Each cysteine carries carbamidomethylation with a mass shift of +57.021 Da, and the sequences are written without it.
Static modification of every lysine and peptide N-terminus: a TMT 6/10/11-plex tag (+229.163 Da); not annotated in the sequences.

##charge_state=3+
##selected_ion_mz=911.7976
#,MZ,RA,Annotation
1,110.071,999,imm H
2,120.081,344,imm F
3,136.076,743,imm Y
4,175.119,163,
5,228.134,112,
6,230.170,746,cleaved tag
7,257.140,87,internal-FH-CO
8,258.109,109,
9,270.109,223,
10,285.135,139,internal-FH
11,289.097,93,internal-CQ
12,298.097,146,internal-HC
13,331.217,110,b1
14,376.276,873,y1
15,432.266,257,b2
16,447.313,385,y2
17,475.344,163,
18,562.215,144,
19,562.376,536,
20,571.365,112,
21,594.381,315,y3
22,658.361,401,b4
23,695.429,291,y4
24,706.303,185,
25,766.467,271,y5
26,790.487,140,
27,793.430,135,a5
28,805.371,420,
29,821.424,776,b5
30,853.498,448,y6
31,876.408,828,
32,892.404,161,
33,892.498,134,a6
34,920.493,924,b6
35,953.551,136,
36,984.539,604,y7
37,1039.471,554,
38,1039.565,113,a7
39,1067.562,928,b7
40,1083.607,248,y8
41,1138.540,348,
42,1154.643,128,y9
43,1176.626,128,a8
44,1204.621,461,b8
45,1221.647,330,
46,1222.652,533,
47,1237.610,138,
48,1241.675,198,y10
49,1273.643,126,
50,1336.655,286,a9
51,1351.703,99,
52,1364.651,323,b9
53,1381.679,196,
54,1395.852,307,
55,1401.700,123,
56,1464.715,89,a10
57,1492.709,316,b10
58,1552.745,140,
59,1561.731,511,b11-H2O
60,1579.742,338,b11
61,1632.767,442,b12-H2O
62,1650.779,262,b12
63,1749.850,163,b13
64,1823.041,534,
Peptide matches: {"TTPEYVFHCQSAVMSATFAK": "99%"}
Error: +0.1 ppm
Explained intensity: 67%
Bonds covered: 18 of 19
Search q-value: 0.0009
Organism: Homo sapiens
Measured neutral mass: 2732.371 Da
Residues whose order the peaks leave open: P3-E4

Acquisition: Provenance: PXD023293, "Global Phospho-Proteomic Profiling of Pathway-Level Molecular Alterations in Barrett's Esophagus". The analysed material came from Homo sapiens. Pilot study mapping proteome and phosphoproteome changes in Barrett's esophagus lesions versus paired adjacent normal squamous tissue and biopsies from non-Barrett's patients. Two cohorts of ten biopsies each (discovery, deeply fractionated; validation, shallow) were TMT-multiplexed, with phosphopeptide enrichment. Protease: trypsin. Instrument = Q Exactive HF-X. Fragments with a clear isotope pattern were recalculated as singly charged ions.